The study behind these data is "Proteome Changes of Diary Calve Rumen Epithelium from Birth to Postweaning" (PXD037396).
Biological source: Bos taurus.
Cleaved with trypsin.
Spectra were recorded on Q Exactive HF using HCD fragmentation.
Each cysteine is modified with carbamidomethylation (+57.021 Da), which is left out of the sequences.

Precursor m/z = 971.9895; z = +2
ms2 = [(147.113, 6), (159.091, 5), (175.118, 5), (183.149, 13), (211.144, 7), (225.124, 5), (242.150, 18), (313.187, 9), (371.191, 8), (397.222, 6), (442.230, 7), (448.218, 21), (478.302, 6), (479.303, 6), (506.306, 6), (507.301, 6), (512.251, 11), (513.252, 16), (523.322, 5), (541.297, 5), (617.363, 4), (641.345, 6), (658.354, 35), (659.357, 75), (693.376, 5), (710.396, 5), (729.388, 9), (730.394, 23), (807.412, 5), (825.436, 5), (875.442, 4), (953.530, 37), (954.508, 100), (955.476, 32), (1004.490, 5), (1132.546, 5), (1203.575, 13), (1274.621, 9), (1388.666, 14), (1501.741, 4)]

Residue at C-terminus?
Lysine, written K.

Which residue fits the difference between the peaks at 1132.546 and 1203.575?
They sit 71.029 apart, and that matches alanine (A) (residue mass 71.037).

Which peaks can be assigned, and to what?
147.113  y1
617.363  y7
875.442  y9
1004.490  y10
1132.546  y11
1203.575  y12
1274.621  y13
1388.666  y14
1501.741  y15
242.150  b2
371.191  b3
442.230  b4
225.124  b2-NH3

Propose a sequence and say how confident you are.
LQEALNAAQEEEGSLAAAK 99%

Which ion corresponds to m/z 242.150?
The signal at m/z 242.150 corresponds to b2, namely the first 2 residues (LQ), charge 1+.

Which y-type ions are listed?
y1, y7, y9, y10, y11, y12, y13, y14 and y15.